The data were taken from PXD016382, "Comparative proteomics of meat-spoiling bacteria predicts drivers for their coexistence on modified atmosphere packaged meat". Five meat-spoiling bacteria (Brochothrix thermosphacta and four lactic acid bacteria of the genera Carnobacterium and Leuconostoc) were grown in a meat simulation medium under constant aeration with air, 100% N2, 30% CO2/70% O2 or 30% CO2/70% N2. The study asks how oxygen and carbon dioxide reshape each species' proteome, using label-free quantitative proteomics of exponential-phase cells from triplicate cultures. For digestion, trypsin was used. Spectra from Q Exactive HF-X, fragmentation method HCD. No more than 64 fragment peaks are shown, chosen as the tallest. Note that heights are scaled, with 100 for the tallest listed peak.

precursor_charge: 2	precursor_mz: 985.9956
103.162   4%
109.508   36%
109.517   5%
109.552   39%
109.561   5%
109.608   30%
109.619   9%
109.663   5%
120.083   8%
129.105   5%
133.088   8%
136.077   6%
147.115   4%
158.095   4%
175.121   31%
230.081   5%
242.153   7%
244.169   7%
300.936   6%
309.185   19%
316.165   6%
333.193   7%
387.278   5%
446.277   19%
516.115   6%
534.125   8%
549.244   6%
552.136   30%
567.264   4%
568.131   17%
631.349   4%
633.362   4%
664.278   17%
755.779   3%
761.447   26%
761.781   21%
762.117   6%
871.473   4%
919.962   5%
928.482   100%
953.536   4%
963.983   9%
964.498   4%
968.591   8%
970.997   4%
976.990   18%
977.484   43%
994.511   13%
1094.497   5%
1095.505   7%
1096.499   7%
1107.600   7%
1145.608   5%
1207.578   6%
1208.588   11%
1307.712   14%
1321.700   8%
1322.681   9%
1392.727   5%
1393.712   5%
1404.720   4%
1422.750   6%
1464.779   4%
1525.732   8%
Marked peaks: 175.121 -> y1 +R; 333.193 -> y3 +SA; 446.277 -> y4 +I; 994.511 -> y9; 1107.600 -> y10 +L; 1307.712 -> y12 +SL; 1422.750 -> y13 +D; 928.482 -> y16^2+ +NYR; 230.081 -> b2 +DN; 549.244 -> b4 +YR; 664.278 -> b5 +D; 977.484 -> b8 +SLL; 1525.732 -> b13; 158.095 -> y1-NH3; 316.165 -> y3-NH3; 1404.720 -> y13-H2O; 919.962 -> y16-NH3^2+; 976.990 -> precursor-H2O^2+; 120.083 -> F immonium; 136.077 -> Y immonium
Peptide: DNYRDSLLGNTFEISAR (confidence 99%)
Molecular formula: C84H131N25O30
Mass error: +13.8 ppm
Bond coverage: 9 of 16
Species: Carnobacterium divergens
Measured neutral mass: 1969.977 Da
Residues the ladder does not order: Y3-R4, S6-L7, G9-E13, S15-A16